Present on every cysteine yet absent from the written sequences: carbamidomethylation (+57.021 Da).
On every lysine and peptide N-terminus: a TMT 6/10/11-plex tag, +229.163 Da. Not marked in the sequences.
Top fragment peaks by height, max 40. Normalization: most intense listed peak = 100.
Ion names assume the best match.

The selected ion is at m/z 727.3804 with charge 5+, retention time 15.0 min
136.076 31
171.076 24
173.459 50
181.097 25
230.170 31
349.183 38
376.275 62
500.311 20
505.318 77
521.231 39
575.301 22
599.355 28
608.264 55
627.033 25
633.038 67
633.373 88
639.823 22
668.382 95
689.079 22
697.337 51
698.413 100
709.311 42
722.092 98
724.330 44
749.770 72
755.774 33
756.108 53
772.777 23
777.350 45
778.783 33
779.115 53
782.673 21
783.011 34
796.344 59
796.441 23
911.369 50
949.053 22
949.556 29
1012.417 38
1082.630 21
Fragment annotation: 349.183 = y3 +SSR, 521.231 = y5 +GD, 608.264 = y6 +S, 709.311 = y7 +T, 796.344 = y8 +S, 911.369 = y9 +D, 1012.417 = y10 +T, 500.311 = b7^3, 599.355 = b10^3 +PAE, 949.053 = b11^2 +T, 633.038 = b11^3, 698.413 = b13^3 +PV, 1082.630 = b14^2 +A, 722.092 = b14^3, 755.774 = b15^3 +T, 230.170 = tag ion, 633.373 = b11^3 isotope, 756.108 = b15^3 isotope, 949.556 = b11^2 isotope
Suggested sequence: QEKPAEKPAETPVATSPTATDSTSGDSSR (probable)
Formula: C144[13C]12H257N38[15N]3O57
Precursor error: -3.6 ppm
Bond coverage: 13 of 28
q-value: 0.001
Measured neutral mass: 3631.866 Da

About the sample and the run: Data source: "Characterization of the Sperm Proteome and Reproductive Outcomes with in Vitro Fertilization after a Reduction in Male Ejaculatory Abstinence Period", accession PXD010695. The analysed material came from Homo sapiens. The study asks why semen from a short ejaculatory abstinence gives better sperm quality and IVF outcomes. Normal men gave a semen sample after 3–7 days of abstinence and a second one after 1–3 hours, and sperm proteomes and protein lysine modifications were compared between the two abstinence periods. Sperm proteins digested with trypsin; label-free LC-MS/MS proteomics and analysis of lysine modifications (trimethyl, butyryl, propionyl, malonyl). Sample details: material: sperm from semen; clinical group: normal. Digestion protease: trypsin. Fragmentation by HCD; spectra measured on Orbitrap Fusion.